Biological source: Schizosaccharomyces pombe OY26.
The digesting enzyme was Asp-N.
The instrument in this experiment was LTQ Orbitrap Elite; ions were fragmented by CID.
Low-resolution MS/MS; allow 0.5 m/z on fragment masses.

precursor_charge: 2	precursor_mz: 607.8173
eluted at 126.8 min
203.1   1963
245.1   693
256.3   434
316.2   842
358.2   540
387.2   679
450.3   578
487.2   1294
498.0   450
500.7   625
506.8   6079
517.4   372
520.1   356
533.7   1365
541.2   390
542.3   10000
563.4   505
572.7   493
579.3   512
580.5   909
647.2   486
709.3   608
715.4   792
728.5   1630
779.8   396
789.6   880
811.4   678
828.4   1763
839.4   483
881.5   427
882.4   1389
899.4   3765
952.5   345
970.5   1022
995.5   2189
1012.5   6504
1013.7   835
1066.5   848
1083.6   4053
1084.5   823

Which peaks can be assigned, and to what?
203.1 -> y2 +AI | 316.2 -> y3 +L | 387.2 -> y4 +A | 728.5 -> y7 +NNL | 970.5 -> y9 +LE | 245.1 -> b2 +DE | 358.2 -> b3 +L | 487.2 -> b4 +E | 715.4 -> b6 +NN | 828.4 -> b7 +L | 899.4 -> b8 +A | 1012.5 -> b9 +L | 1083.6 -> b10 +A | 839.4 -> y8-H2O | 952.5 -> y9-H2O | 811.4 -> b7-NH3 | 881.5 -> b8-H2O | 882.4 -> b8-NH3 | 995.5 -> b9-NH3 | 1066.5 -> b10-NH3 | 1013.7 -> b9+i | 1084.5 -> b10+i

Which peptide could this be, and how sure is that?
DELENNLALAI
Match confidence: very high

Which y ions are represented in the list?
y2, y3, y4, y7 and y9.